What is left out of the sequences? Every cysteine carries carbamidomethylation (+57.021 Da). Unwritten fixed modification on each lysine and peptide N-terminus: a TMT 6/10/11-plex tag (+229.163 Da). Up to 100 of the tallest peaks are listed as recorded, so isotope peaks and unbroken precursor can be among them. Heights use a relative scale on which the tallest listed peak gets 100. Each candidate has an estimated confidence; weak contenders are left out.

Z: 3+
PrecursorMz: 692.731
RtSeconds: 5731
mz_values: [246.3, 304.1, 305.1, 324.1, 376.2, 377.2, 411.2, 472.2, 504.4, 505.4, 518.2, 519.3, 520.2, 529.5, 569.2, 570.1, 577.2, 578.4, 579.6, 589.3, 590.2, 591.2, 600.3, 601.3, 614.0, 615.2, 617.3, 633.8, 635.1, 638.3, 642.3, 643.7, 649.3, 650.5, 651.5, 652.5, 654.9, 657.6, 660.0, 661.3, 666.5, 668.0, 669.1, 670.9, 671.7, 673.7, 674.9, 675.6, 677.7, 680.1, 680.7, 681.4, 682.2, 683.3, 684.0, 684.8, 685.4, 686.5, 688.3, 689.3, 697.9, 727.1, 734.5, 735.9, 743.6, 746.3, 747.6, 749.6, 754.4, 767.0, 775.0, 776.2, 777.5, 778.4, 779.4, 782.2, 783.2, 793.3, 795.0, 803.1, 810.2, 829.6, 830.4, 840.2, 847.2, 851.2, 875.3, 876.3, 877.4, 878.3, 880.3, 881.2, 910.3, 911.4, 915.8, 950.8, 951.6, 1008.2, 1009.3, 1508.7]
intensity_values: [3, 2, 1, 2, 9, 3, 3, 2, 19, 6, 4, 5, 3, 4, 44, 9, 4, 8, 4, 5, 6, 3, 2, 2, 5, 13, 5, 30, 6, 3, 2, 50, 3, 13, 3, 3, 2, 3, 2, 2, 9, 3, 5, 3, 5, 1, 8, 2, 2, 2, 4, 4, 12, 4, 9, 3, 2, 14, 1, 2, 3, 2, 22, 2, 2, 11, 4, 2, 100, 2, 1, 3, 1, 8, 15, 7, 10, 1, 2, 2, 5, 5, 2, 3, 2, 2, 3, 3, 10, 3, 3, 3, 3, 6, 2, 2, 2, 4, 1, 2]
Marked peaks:
- 569.2: y5
- 682.2: y6
- 519.3: y9++
- 911.4: b6
- 577.2: b8++
- 633.8: b9++
- 697.9: b10++
- 754.4: b11++
- 666.5: y12-H2O++
- 570.1: y5 13C
- 683.3: y6 13C
Best candidate: QQQLLAQNLQLPPEAR
Probability correct: 90%
Calculated mass: 2075.1690 Da
Bonds covered: 6 of 15
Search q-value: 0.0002
Protein match: Unconventional myosin-Va (Myo5a, Q99104)
Protein positions: 1354-1369
Protein's organism: Mus musculus

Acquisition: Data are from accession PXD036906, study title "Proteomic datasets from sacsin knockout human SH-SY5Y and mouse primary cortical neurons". Sample origin: Mus musculus. The digest was prepared with trypsin. The spectra were recorded with CID fragmentation. Fragment tolerance: 0.5 m/z.